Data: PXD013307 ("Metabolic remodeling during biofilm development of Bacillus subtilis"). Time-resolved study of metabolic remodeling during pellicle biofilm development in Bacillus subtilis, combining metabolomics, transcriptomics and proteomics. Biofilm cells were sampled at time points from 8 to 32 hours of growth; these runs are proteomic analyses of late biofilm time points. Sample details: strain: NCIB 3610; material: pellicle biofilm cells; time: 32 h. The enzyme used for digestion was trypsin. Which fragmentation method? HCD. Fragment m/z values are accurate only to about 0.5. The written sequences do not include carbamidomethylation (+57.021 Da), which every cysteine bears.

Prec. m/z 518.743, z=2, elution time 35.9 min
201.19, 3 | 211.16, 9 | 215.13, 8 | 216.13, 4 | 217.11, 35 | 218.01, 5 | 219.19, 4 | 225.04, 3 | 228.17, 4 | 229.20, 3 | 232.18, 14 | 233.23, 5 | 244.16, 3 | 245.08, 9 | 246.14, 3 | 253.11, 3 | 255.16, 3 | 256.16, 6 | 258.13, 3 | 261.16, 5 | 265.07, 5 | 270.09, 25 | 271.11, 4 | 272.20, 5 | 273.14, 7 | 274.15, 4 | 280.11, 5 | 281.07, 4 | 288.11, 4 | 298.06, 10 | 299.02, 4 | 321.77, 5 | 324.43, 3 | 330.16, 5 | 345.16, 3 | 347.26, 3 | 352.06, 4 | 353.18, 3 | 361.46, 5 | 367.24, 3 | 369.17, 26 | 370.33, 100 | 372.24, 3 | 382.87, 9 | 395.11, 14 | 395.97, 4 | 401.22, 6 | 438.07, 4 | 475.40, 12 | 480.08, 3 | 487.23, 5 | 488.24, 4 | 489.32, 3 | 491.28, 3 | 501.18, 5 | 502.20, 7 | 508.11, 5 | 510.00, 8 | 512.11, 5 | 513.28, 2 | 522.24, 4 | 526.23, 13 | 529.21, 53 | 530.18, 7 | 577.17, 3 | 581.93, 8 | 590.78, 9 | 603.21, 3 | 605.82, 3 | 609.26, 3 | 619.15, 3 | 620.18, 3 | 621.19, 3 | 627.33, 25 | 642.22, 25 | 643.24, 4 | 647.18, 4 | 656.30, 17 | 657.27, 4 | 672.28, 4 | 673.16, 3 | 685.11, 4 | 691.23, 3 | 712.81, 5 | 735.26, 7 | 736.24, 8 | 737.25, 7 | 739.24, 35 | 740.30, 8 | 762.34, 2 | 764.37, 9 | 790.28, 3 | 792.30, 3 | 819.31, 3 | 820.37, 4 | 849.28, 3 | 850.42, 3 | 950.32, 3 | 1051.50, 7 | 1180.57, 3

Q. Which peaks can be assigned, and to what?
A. y6++ (370.33); y4 (529.21); y6 (739.24); y3 (369.17); y5 (642.22); a2 (270.09); y2 (232.18); b3 (395.11); b2 (298.06); y6 isotope (740.30); precursor-H2O++ (510.00); y4 isotope (530.18); b2-H2O (280.11); y4-NH3 (512.11); y5 isotope (643.24); b3 isotope (395.97)

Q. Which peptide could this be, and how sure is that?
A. {"[Gln->pyro-Glu]-QWPLCHGR": 0.99}

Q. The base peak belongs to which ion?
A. The identity of the m/z 370.33 peak is y6++: the last 6 residues (PLCHGR), charge 2+.

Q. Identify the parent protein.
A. Heme A synthase (ctaA, P12946), residues 38 to 45.

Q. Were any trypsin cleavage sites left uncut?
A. None were missed.

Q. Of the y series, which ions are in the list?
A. y2, y3, y4, y5 and y6.